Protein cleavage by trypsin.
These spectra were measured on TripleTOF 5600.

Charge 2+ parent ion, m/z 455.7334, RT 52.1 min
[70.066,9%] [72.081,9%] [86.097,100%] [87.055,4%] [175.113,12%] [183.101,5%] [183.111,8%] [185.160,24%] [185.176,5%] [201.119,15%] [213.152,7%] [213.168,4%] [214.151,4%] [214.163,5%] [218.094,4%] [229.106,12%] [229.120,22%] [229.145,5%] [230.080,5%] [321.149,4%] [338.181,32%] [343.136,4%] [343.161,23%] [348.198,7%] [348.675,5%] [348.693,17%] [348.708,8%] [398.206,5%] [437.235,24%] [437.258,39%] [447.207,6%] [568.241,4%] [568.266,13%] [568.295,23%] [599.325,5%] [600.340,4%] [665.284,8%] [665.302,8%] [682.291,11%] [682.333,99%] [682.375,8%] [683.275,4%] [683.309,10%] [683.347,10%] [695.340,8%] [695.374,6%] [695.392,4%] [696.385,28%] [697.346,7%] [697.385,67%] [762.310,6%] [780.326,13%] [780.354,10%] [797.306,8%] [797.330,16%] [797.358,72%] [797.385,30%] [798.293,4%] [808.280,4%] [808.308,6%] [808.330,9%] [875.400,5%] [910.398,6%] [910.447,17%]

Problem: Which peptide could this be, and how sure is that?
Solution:
#1 LDNMVYR (prob. 99%)

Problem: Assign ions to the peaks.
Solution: 175.113 = y1+; 338.181 = y2+; 437.258 = y3+; 568.295 = y4+; 682.333 = y5+; 797.358 = y6+; 229.120 = b2+; 343.161 = b3+; 321.149 = y2-NH3+; 665.302 = y5-NH3+; 780.326 = y6-NH3+; 201.119 = a2+; 447.207 = prec-NH3++; 910.447 = prec+; 230.080 = int(DN); 72.081 = V immonium; 86.097 = L/I immonium; 87.055 = N immonium

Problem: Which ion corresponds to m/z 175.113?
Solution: m/z 175.113: y1+, the last residue (R), charge 1+.

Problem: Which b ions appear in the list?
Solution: b2 and b3.